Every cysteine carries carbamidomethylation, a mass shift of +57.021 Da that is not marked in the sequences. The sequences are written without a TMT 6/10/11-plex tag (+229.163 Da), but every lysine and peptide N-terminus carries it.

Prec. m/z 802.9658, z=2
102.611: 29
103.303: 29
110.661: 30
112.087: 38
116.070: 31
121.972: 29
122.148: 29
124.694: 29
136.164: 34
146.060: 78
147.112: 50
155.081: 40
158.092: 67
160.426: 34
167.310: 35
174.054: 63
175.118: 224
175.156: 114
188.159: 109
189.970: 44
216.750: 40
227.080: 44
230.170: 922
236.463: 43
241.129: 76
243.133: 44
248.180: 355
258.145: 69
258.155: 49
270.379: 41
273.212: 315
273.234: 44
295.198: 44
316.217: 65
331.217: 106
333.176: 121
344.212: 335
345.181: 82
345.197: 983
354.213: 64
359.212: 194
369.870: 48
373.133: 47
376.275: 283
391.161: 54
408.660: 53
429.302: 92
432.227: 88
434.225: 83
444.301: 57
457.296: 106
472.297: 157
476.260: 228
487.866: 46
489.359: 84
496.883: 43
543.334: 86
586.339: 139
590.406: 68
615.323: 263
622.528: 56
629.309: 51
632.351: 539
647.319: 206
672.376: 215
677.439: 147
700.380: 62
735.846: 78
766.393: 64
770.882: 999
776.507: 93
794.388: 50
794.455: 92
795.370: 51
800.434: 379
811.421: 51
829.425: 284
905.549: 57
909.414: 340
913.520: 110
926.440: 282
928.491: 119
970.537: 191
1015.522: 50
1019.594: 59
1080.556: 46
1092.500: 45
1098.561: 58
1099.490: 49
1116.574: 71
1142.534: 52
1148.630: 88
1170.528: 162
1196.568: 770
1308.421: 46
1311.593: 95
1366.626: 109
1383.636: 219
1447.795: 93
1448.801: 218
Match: NIENEVSTLK
Posterior probability: 99%
Modifications: only the fixed ones | Chemical formula: C64[13C]8H123N15[15N]2O23 | Error: -1.0 ppm | Intensity explained: 23% | Bonds covered: 9 of 9 | Species: Mus musculus | Measured neutral mass: 1603.917 Da | Stretches of unproven order: none
Annotated peaks: 230.170 [whole tag], 316.217 [a1], 344.212 [b1], 376.275 [y1], 429.302 [a2], 457.296 [b2], 489.359 [y2], 586.339 [b3], 590.406 [y3], 677.439 [y4], 700.380 [b4], 776.507 [y5], 794.455 [parent-NH3^2], 829.425 [b5], 905.549 [y6], 928.491 [b6], 1015.522 [b7], 1019.594 [y7], 1098.561 [b8-H2O], 1116.574 [b8], 1148.630 [y8]

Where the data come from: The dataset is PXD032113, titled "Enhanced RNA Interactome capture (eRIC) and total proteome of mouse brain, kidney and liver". Organism(s): Mus musculus. Sample details: strain: C57BL/6J; genotype: wild type. The protease here was trypsin. Measured on Orbitrap Fusion Lumos.